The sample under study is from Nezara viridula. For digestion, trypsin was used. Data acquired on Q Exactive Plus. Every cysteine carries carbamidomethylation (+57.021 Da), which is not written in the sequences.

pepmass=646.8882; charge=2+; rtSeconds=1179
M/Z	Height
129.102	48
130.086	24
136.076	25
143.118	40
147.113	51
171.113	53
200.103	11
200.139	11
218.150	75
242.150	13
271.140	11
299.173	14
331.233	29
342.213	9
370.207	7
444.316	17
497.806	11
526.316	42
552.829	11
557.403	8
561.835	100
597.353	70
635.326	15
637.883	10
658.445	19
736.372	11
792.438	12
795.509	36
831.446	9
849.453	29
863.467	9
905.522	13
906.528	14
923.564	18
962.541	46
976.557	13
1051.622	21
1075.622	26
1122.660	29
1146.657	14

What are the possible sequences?
- VAAGAQHTIIIAK: 99%

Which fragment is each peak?
561.835 y11++, 218.150 y2+, 597.353 y12++, 171.113 b2+, 147.113 y1+, 129.102 y1-H2O+, 962.541 b10+, 526.316 y10++, 143.118 a2+, 795.509 y7+, 849.453 b9+, 1122.660 y11+, 331.233 y3+, 1075.622 b11+, 130.086 y1-NH3+, 1051.622 y10+, 658.445 y6+, 923.564 y8+, 444.316 y4+, 635.326 b7+, 1146.657 b12+, 299.173 b4+, 242.150 b3+, 552.829 y11-H2O++, 271.140 int. AAGA, 736.372 b8+, 200.103 int. AQ, 497.806 y9++, 200.139 y2-H2O+, 637.883 precursor-H2O++, 831.446 b9-H2O+, 342.213 a5+, 557.403 y5+, 370.207 b5+

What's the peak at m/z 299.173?
m/z 299.173 is identified as b4+, representing the first 4 residues (VAAG), charge 1+.

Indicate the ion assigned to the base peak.
It is y11++ at m/z 561.835: the last 11 residues (AGAQHTIIIAK), charge 2+.